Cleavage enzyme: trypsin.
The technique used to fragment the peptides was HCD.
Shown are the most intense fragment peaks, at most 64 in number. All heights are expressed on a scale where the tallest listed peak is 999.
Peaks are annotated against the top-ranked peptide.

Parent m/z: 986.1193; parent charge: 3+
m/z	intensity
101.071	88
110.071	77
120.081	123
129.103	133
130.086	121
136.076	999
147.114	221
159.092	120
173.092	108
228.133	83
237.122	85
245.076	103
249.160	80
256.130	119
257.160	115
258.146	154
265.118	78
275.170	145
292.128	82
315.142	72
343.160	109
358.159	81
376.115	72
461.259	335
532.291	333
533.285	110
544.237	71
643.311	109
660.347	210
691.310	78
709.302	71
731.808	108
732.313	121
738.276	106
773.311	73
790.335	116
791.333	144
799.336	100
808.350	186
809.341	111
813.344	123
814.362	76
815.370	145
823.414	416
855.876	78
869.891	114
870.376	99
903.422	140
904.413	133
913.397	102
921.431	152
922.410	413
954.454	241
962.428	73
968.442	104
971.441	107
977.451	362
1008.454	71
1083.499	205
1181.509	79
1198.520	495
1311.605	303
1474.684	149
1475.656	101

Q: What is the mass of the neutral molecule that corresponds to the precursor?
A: The neutral mass is 2955.336 Da, from (m/z − 1.00728) × 3.

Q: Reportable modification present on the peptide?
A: Modifications to report: none.

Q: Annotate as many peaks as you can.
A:
- 147.114: y1 +K
- 275.170: y2 +Q
- 461.259: y3 +W
- 532.291: y4 +A
- 660.347: y5 +Q
- 823.414: y6 +Y
- 954.454: y7 +M
- 1083.499: y8 +E
- 1198.520: y9 +D
- 1311.605: y10 +I
- 1474.684: y11 +Y
- 173.092: b2 +AT
- 808.350: b8
- 921.431: b9 +L
- 1008.454: b10 +S
- 129.103: y1-18
- 130.086: y1-17
- 257.160: y2-18
- 258.146: y2-17
- 643.311: y5-17
- 1181.509: y9-17
- 815.370: y13-17^2
- 256.130: b3-18
- 790.335: b8-18
- 791.333: b8-17
- 903.422: b9-18
- 904.413: b9-17
- 237.122: int. TY-28
- 245.076: int. DE
- 265.118: int. TY
- 292.128: int. YQ
- 101.071: imm(Q)
- 120.081: imm(F)
- 136.076: imm(Y)
- 159.092: imm(W)

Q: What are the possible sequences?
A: ATTGTDNFLSTSNATYIDEMYQAWQK
How sure: 99%

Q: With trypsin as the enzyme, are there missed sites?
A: It has none.